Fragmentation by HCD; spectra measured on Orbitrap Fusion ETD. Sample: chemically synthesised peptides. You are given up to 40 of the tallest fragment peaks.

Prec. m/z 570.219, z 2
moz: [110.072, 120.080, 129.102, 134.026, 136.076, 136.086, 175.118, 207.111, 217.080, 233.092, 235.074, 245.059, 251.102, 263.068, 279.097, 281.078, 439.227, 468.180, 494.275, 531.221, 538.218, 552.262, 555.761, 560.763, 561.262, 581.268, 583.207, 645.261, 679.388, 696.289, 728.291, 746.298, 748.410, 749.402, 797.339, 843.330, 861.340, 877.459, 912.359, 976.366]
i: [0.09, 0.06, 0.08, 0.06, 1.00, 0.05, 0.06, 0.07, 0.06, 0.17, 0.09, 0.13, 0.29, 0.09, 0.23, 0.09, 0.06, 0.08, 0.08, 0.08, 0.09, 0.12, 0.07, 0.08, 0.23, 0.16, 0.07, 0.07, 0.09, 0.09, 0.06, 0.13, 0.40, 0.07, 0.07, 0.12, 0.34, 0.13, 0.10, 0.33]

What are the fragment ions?
110.07 (imm(H)), 136.08 (imm(Y)), 217.08 (y2-CH4SO), 251.10 (a2), 263.07 (y2-H2O), 279.10 (b2), 281.08 (y2), 468.18 (int(DTNH)), 531.22 (y4), 538.22 (precursor-CH4SO^2+), 581.27 (y5-CH4SO), 645.26 (y5), 797.34 (y7-CH4SO), 843.33 (y7-H2O), 861.34 (y7), 912.36 (y8-CH4SO), 976.37 (y8)

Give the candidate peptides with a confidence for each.
YDDTNHIM[+15.9949]D (99%)

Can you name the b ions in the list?
b2.